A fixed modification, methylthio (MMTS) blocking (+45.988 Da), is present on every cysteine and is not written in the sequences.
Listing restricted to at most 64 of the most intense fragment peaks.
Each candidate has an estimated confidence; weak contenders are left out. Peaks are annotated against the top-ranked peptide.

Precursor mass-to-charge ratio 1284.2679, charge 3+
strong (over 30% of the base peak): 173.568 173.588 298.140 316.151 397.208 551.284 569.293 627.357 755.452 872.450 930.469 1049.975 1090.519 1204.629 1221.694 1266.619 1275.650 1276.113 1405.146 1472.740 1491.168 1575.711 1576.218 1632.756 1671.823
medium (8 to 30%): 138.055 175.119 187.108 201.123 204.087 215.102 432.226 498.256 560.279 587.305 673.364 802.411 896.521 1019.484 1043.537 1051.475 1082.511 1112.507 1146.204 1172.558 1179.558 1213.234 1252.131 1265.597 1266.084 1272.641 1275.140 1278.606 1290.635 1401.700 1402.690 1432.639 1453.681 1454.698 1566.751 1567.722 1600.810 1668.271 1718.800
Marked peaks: y_6 755.452 | y_27^2 1576.218 | b_27^2 1491.168 | y_5 627.357 | b_3-H2O 298.140 | y_9 1090.519 | b_6-H2O 569.293 | b_3 316.151 | y_28^2 1632.756 | b_4-H2O 397.208 | y_23^2 1405.146 | y_29^2 1668.271 | y_11 1290.635 | a_2 187.108 | y_11-H2O 1272.641 | y_8 1019.484 | y_1 175.119 | b_5-H2O 498.256 | int. VT 201.123 | y_21^2 1266.084 | b_6 587.305 | y_18^2 1082.511 | y_30^2 1718.800 | b_2 215.102 | y_13 1566.751 | y_27-NH3^2 1567.722 | y_12 1453.681 | prec-NH3^3 1278.606
Suggested sequence: DVTVTAIGIGDMFHETHESEN[+0.9840]LYSIACDKPQQVR (fairly high, 85%)
Mods: deamidation on N21; Elemental formula: C164H256N44O57S3; Mass error: +4.4 ppm; Share of listed intensity explained: 49%; Bond coverage: 18 of 33; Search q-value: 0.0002; Protein: Collagen alpha-2(VI) chain (Col6a2, Q02788); Measured neutral mass: 3849.782 Da; Order not shown by the fragments: D1-V2, G8-D11, M12-F13, H14-T16, H17-N21, S24-I25, P30-V33

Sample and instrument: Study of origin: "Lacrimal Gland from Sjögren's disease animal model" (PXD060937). Source organism: Mus musculus. The study compares the lacrimal gland proteome of a mouse model of Sjögren's disease and aqueous-deficient dry eye with wild-type control mice. Lacrimal glands from 38-week-old male NOD-derived NOR/LtJ mice and age- and sex-matched BALB/c controls were analysed by label-free quantitative proteomics. Experimental condition: material: lacrimal gland; strain: NOR/LtJ (NOD-derived); health: Sjögren's disease model (dry eye); time: 38 weeks of age; extract: urea lysate, S-Trap tryptic digest. The digest was prepared with trypsin. Spectra were recorded on Orbitrap Fusion ETD using HCD fragmentation.